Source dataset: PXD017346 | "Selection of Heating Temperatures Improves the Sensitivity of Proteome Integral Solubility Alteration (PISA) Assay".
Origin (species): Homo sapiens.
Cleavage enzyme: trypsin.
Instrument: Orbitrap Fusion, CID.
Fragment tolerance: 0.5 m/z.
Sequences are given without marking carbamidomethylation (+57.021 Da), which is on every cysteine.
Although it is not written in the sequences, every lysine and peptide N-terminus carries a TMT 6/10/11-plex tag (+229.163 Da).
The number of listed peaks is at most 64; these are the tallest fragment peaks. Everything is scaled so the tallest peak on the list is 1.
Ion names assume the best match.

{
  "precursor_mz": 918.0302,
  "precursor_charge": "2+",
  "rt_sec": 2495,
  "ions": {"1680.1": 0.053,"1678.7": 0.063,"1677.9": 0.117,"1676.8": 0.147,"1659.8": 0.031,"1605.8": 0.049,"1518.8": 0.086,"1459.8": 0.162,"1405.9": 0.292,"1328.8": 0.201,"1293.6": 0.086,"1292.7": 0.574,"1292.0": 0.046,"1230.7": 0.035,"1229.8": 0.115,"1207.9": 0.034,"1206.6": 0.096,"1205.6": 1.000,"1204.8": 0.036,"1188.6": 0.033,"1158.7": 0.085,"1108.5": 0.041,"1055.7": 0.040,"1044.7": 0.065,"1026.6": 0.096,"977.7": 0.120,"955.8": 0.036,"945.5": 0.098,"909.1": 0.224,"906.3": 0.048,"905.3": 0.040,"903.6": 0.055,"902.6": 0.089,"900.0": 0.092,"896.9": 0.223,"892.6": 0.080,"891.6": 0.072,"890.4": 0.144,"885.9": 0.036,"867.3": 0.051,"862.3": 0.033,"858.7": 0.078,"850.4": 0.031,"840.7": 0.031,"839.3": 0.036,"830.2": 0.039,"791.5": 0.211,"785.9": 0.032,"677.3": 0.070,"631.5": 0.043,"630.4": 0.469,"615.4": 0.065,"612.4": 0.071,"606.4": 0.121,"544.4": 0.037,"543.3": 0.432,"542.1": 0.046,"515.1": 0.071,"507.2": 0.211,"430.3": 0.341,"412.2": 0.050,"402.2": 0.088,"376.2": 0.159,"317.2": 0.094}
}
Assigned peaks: 376.2 is y1 +K, 507.2 is y2 +M, 606.4 is y3 +V, 677.3 is y4 +A, 791.5 is y5 +N, 890.4 is y6 +V, 977.7 is y7 +S, 1108.5 is y8 +M, 1205.6 is y9 +P, 1292.7 is y10 +S, 1405.9 is y11 +L, 1518.8 is y12 +L, 317.2 is b1 +S, 430.3 is b2 +L, 543.3 is b3 +L, 630.4 is b4 +S, 945.5 is b7 +PMS, 1044.7 is b8 +V, 1158.7 is b9 +N, 1229.8 is b10 +A, 1328.8 is b11 +V, 1459.8 is b12 +M, 1188.6 is y9-NH3, 412.2 is b2-H2O, 612.4 is b4-H2O, 1026.6 is b8-H2O, 402.2 is a2, 909.1 is p-H2O^2+, 544.4 is b3 13C, 631.5 is b4 13C, 1206.6 is y9 13C, 1230.7 is b10 13C, 1293.6 is y10 13C
Top hit: SLLSPMSVNAVMK
Certainty: high, 99%
Monoisotopic mass: 1834.0462 Da | Precursor error: -0.2 ppm | Bond coverage: 12 of 12 | Taxon: Homo sapiens | Observed mass: 1834.046 Da | Specificity: one end was not made by the enzyme | Order not shown by the fragments: none